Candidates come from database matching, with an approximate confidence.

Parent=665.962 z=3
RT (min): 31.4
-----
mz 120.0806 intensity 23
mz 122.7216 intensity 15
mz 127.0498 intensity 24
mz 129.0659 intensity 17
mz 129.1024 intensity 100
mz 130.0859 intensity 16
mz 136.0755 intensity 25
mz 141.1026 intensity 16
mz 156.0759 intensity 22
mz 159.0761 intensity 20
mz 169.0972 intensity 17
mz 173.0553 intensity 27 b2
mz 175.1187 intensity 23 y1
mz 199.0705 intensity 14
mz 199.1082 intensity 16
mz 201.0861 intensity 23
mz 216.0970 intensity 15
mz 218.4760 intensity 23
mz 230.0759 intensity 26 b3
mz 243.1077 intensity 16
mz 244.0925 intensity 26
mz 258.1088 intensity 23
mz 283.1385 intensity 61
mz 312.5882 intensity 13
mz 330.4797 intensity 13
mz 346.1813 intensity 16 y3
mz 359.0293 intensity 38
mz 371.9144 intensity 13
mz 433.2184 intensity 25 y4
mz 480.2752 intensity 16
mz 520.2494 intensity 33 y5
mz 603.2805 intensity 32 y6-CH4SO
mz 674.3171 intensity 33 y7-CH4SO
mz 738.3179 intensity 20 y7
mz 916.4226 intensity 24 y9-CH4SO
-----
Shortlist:
1. GDGVTDDTAAINQAM[Oxidation]SSGNR (90%)
Modifications: oxidation on M15
Theoretical neutral mass: 1994.8600 Da
Bonds covered: 7 of 19
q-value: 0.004
Order not fixed by the main ion series: G1-D2, V4-Q13, A14-M15, G18-N19

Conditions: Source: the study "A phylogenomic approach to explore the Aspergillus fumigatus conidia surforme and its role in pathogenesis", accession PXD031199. Experimental condition: material: conidial surface peptides (trypsin shaving); medium: potato dextrose agar. Protease used: trypsin. Which instrument? Q Exactive HF.